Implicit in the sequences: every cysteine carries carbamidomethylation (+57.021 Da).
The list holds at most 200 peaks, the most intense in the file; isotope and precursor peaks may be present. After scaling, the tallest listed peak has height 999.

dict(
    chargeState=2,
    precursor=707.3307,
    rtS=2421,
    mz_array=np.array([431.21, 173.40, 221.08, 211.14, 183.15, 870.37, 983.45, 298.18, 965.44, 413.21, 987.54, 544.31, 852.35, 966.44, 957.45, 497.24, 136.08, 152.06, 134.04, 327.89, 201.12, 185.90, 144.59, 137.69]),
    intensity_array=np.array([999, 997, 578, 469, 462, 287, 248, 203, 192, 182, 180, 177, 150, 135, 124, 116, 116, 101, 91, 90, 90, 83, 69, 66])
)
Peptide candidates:
  NGSLDYGYLPLSD [strong, 90%]
Explained intensity: 72% | Cleavages seen: 4 of 12 | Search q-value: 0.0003 | Protein match: Bacterial extracellular solute-binding protein (FEAC_02050, A0A0D8FX36) | Residues: 296-308 | Observed mass: 1412.647 Da
Fragment assignments:
* 134.04 = y1
* 136.08 = Y immonium
* 183.15 = int(LP-CO)
* 201.12 = int(SL)
* 211.14 = int(LP)
* 221.08 = y2
* 298.18 = int(PLS)
* 413.21 = y4-H2O
* 431.21 = y4
* 497.24 = int(YGYL)
* 544.31 = y5
* 852.35 = b8-H2O
* 870.37 = b8
* 965.44 = b9-H2O
* 966.44 = b9-H2O isotope
* 983.45 = b9

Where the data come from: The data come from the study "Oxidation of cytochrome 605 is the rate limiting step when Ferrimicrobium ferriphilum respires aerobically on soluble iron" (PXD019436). Organism of origin: Ferrimicrobium acidiphilum DSM 19497. Sample conditions: run type: fraction series; strain: DSM 19497; material: cells; fraction: basic reverse phase fraction 08. Proteolysis was carried out with trypsin. Measured on Orbitrap Fusion (HCD).